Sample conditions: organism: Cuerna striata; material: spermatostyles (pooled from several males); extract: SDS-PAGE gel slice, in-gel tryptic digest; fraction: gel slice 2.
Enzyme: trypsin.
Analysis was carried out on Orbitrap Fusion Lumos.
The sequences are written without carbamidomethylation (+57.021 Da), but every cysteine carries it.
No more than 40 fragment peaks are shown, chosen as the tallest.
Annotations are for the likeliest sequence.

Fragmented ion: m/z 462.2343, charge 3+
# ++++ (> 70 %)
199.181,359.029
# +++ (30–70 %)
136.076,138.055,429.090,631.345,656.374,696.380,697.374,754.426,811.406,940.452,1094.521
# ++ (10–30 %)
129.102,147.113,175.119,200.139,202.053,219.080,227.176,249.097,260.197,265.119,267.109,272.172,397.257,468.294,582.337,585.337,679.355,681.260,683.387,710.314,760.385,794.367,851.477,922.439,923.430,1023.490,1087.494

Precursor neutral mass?
1383.681 Da [(m/z − 1.00728) × 3].

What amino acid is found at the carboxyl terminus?
Lysine [K].

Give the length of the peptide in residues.
It contains 12 residues.

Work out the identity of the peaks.
y1 147.113 | y2 260.197 | y3 397.257 | y4 468.294 | y5 582.337 | y7 811.406 | y8 940.452 | y9 1087.494 | b2 227.176 | y1-H2O 129.102 | y6-H2O 679.355 | y8-H2O 922.439 | y8-NH3 923.430 | y9-CH4SO 1023.490 | y10-CH4SO 1094.521 | a2 199.181

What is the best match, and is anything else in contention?
* LIAM[Oxidation]ENDNAHLK [0.99]